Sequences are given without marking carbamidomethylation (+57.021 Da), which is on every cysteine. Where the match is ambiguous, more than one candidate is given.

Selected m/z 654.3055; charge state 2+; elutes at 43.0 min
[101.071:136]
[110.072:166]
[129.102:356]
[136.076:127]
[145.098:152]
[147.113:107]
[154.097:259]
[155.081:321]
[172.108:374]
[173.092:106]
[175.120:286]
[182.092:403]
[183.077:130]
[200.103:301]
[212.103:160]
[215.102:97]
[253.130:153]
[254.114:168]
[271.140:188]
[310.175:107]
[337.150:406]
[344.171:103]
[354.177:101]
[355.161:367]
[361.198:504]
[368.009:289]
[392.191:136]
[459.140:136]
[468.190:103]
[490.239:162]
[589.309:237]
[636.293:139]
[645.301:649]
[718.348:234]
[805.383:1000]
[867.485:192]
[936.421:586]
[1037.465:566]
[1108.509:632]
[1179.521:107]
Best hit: QAATMSEVEWR (99%)
Modifications: none
Theoretical neutral mass: 1306.5976 Da
Error: -0.9 ppm
Species: Homo sapiens
Measured neutral mass: 1306.596 Da
Stretches of unproven order: Q1-A2
Fragment matches: 805.383 y6, 645.301 precursor-H2O++, 1108.509 y9, 936.421 y7, 1037.465 y8, 361.198 y2, 182.092 b2-H2O, 172.108 a2, 355.161 b4-NH3, 155.081 int AT-H2O, 200.103 b2, 175.120 y1, 589.309 y4, 718.348 y5, 271.140 b3, 254.114 b3-NH3, 490.239 y3, 253.130 b3-H2O, 145.098 int AT-CO, 101.071 a1, 183.077 b2-NH3, 173.092 int AT, 344.171 y2-NH3, 354.177 b4-H2O

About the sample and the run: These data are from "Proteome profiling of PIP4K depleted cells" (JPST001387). Organism of origin: Homo sapiens. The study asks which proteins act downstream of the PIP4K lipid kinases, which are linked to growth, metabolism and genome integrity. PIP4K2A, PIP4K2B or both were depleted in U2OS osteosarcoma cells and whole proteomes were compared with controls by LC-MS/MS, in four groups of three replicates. Sample conditions: strain: U2OS; material: cells. The digest was prepared with trypsin. These spectra were measured on Q Exactive.